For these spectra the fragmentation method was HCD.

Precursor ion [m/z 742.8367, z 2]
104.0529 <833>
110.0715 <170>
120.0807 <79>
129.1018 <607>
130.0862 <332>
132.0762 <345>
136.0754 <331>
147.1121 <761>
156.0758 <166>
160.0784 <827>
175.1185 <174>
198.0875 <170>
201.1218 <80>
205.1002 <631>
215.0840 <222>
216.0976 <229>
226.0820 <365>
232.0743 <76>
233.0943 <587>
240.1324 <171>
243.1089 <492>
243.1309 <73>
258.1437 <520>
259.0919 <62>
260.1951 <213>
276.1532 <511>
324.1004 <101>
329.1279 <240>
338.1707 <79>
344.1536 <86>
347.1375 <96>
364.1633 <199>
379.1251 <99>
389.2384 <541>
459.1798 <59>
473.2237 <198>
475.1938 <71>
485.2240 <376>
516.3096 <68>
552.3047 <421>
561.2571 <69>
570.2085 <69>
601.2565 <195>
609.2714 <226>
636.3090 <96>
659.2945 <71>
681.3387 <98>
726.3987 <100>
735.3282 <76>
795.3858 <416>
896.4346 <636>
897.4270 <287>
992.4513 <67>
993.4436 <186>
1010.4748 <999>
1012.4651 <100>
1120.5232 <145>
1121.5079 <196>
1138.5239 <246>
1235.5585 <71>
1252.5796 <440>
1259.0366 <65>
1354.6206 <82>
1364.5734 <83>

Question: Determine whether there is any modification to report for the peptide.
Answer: The answer is no.

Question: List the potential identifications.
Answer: MTNQNTNEYLEK [secure]

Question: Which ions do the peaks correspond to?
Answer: 147.1121 y1; 276.1532 y2; 389.2384 y3; 552.3047 y4; 681.3387 y5; 795.3858 y6; 896.4346 y7; 1010.4748 y8; 1138.5239 y9; 1252.5796 y10; 233.0943 b2; 347.1375 b3; 475.1938 b4; 129.1018 y1-H2O; 130.0862 y1-NH3; 258.1437 y2-H2O; 992.4513 y8-H2O; 993.4436 y8-NH3; 1120.5232 y9-H2O; 1121.5079 y9-NH3; 561.2571 y9-NH3 2+; 1235.5585 y10-NH3; 215.0840 b2-H2O; 329.1279 b3-H2O; 205.1002 a2; 198.0875 int TN-H2O; 216.0976 int TN; 243.1089 int NQ; 243.1309 int LE; 344.1536 int TNQ; 459.1798 int NTNE; 104.0529 Imm-M; 136.0754 Imm-Y

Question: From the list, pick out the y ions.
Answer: y1, y2, y3, y4, y5, y6, y7, y8, y9 and y10.

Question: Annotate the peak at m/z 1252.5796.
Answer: m/z 1252.5796: y10, the last 10 residues (NQNTNEYLEK), charge 1+.

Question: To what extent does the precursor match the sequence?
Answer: A theoretical m/z of 742.8379 puts the error at -1.7 ppm.